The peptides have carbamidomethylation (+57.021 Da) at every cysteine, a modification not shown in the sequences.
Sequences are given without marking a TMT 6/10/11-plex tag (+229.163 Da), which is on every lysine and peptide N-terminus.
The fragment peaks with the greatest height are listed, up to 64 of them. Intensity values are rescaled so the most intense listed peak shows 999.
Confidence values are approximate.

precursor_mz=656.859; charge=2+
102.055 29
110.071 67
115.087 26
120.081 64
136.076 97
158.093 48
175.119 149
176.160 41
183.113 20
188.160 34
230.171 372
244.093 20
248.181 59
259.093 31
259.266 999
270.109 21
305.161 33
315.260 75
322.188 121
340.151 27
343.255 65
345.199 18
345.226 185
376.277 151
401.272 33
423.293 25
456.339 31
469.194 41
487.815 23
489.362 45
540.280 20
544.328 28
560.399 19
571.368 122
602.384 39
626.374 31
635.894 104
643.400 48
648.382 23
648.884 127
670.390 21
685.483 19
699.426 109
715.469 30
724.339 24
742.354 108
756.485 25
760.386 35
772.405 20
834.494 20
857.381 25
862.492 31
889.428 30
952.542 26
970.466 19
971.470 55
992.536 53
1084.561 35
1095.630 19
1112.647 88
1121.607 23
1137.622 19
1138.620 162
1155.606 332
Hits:
#1 IIDQYEFR 0.99
PTMs: only the fixed ones; Elemental formula: C58[13C]4H94N13[15N]O17; Matched intensity: 32%; Bond coverage: 7 of 7; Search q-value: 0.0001; Protein match: Probable butyrate kinase (buk, P54532); Protein's organism: Bacillus subtilis; Neutral mass: 1311.703 Da
Fragment assignments:
| m/z | ion |
|---|---|
| 175.12 | y1 |
| 322.19 | y2 |
| 742.35 | y5 |
| 857.38 | y6 |
| 970.47 | y7 |
| 343.26 | b1 |
| 456.34 | b2 |
| 571.37 | b3 |
| 699.43 | b4 |
| 862.49 | b5 |
| 158.09 | y1-17 |
| 305.16 | y2-17 |
| 724.34 | y5-18 |
| 315.26 | a1 |
| 834.49 | a5 |
| 102.06 | immonium E |
| 120.08 | immonium F |
| 136.08 | immonium Y |
| 230.17 | whole tag |

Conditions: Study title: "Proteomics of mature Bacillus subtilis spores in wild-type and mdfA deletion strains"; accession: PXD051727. The biological source of the sample is Bacillus subtilis PY79. The sample: strain: PY79; material: mature spores; extract: high pH reversed-phase peptide fraction; fraction: 3. Digest: trypsin. Tandem mass spectra were obtained on Orbitrap Fusion.